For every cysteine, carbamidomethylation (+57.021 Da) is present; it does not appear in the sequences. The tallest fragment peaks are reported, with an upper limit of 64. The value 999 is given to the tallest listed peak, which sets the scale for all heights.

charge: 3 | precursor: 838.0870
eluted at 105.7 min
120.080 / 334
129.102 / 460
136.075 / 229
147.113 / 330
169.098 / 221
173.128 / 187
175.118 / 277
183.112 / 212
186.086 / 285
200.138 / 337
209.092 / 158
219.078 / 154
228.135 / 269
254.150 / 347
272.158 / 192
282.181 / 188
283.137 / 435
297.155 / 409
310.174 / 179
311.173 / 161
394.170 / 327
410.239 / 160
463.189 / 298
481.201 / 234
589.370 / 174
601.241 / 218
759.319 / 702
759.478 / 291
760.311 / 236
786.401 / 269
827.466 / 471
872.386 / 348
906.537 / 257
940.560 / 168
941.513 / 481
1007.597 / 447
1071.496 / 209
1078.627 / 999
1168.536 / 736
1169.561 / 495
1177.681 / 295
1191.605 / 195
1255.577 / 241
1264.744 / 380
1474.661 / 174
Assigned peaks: y1-H2O (129.102), immonium Y (136.075), y1 (147.113), a2 (173.128), b2-H2O (183.112), internal AGV (228.135), b3-H2O (254.150), b3 (272.158), internal PAQ (297.155), y2 (310.174), internal PAQL (410.239), y4 (601.241), y6 (759.319), b9 (827.466), y7 (872.386), b10 (940.560), y9 (1071.496), y10 (1168.536), y11 (1255.577)
Putative peptide: ISALQSAGVIVSMSPAQLGTCMYK
Reliability: probable
Modifications: only the fixed ones
Elemental formula: C108H182N28O34S3
Error: -5.7 ppm
Protein: Succinate--CoA ligase [ADP/GDP-forming] subunit alpha, mitochondrial (Suclg1, P13086)
Taxon: Rattus norvegicus
Observed mass: 2511.239 Da

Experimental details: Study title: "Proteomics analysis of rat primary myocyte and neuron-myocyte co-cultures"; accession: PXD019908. The origin of the sample is Rattus norvegicus. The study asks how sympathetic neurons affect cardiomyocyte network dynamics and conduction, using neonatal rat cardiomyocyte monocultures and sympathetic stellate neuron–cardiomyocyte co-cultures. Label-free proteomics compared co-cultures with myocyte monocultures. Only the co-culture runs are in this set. Proteolysis: trypsin. The peptides were measured on Q Exactive.